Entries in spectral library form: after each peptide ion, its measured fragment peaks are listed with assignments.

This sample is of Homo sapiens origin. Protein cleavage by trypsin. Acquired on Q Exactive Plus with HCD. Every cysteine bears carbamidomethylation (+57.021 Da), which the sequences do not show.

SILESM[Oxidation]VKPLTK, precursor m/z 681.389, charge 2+
101.071	7	?
102.055	8	imm. E
110.072	37	?
120.081	23	?
129.102	59	y1-H2O+
130.086	35	y1-NH3+
136.076	26	?
147.113	30	y1+
171.150	8	?
173.129	100	a2+
175.119	29	?
185.128	7	?
197.129	11	int. LT-H2O
201.123	82	b2+
215.139	17	int. LT
230.151	10	y2-H2O+
234.145	8	?
235.073	13	int. SM[Oxidation]
243.134	22	int. LE
248.161	27	y2+
260.195	7	?
282.187	8	?
311.761	7	?
312.192	8	int. PLT
314.208	10	b3+
334.141	8	int. SM[Oxidation]V
338.046	8	?
357.548	7	?
440.289	10	y4-H2O+
458.298	56	y4+
460.268	18	y8++
463.180	9	?
581.336	9	y10++
581.837	13	y10++ iso1
586.391	21	y5+
649.387	15	p-CH4SO++
672.377	10	p-H2O++
685.460	11	y6+
832.484	12	y7+
855.534	19	y8-CH4SO+
919.524	20	y8+
984.575	11	y9-CH4SO+
1048.559	19	y9+
1097.661	12	y10-CH4SO+
1161.640	12	y10+
1162.661	12	?
Confidence in the match: confident, 99%

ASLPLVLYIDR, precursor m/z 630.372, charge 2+
101.071	6	?
102.056	4	?
109.844	5	?
110.071	19	?
112.087	4	imm. R-NH3
115.087	4	?
120.081	47	?
129.102	22	?
130.087	11	?
131.082	3	a2+
136.076	8	imm. Y
138.055	6	?
141.066	6	b2-H2O+
143.118	6	?
147.113	18	?
157.134	5	?
158.093	5	y1-NH3+
159.076	8	b2+
169.133	5	?
173.129	11	?
175.119	57	y1+
183.149	78	?
185.092	8	?
185.128	5	?
185.165	4	?
197.128	6	?
199.108	9	?
199.181	6	?
201.123	8	?
207.112	4	?
211.144	72	?
213.160	3	?
215.140	8	?
221.128	25	?
227.103	13	?
233.165	3	?
235.107	4	?
242.150	14	?
243.134	5	?
249.123	6	?
249.160	4	?
254.149	17	b3-H2O+
260.197	5	?
273.119	4	y2-NH3+
277.155	7	?
280.166	6	?
288.202	11	?
290.146	4	y2+
294.180	6	?
298.175	6	?
310.212	33	int. PLV
318.971	4	?
324.229	4	int. LPL
326.171	7	?
327.240	4	?
338.183	3	?
340.186	5	?
344.965	7	?
351.203	4	b4-H2O+
393.251	4	?
403.231	10	y3+
407.266	4	?
417.246	8	?
423.298	9	int. LPLV
453.175	3	?
454.185	4	?
462.184	4	?
462.648	6	?
463.691	4	?
487.190	3	?
494.795	10	y8++
495.703	4	?
532.271	4	?
536.344	3	?
549.269	4	y4-NH3+
549.698	6	?
566.210	3	?
566.292	38	y4+
586.358	5	int. PLVLY
641.291	6	?
676.805	6	?
679.378	68	y5+
732.322	5	?
741.326	6	?
778.445	77	y6+
797.865	6	?
814.479	4	?
826.407	9	?
846.403	5	?
865.499	7	?
891.529	31	y7+
904.509	8	?
913.439	24	?
915.432	11	?
988.582	100	y8+
988.792	4	?
1050.495	14	?
1065.610	7	?
1121.534	8	?
1281.562	4	?
Confidence in the match: confident, 99%